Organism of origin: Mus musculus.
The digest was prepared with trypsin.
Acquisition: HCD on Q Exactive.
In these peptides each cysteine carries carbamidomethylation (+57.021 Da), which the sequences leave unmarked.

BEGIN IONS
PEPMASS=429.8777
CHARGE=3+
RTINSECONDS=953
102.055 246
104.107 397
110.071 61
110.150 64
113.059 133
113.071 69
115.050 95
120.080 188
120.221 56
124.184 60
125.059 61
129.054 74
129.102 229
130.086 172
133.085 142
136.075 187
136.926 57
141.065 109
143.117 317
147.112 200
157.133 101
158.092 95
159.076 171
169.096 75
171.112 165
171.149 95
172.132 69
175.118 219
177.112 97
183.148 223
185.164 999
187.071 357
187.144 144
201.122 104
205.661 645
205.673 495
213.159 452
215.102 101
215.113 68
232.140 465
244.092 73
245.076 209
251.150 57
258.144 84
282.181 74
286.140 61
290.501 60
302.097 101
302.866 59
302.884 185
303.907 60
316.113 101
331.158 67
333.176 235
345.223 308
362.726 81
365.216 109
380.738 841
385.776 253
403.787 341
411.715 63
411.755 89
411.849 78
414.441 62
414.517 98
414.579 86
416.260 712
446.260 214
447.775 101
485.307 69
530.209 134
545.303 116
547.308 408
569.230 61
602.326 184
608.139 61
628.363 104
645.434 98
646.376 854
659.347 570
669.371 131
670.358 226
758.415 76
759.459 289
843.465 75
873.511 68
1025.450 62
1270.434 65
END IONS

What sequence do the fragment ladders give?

The neutral mass calculated from the precursor m/z 429.8777 and charge 3+ is 1286.611 Da.

y series | from C-terminus | start H2O + H+ (19.018):
y1 175.118: +156.100 = R
y2 232.140: +57.022 = G
y3 345.223: +113.083 = L/I
y4 416.260: +71.037 = A
y5 545.303: +129.043 = E
y6 602.326: +57.023 = G
y7 659.347: +57.021 = G
y8 758.415: +99.068 = V
The last y ion falls 529.20 short of MH+, which corresponds to a gap, not read here

The b ladder begins at 1.007 (a proton) and is read from the N-terminus:
b2 215.102: +214.095 = a gap, perhaps D + V
b3 286.140: +71.038 = A
b5 530.209: +244.069 = a gap, perhaps D + E, or M(+15.99) + P

That gives [214.095]A[244.069]VGGEALGR; these steps do not settle the rest. I and L are not distinguished.

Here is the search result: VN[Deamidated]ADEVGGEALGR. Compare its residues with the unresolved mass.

VN[Deamidated] weighs 214.095, for the gap of 214.095.
DE weighs 244.070, for the gap of 244.069.
Whole peptide: calculated 1286.610 Da, measured 1286.611.

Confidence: 98%
Fragment matches: 102.055 [imm. E], 158.092 [y1-NH3], 175.118 [y1], 215.102 [b2], 215.113 [y2-NH3], 232.140 [y2], 258.144 [a3], 286.140 [b3], 345.223 [y3], 416.260 [y4], 530.209 [b5], 545.303 [y5], 602.326 [y6], 659.347 [y7], 758.415 [y8]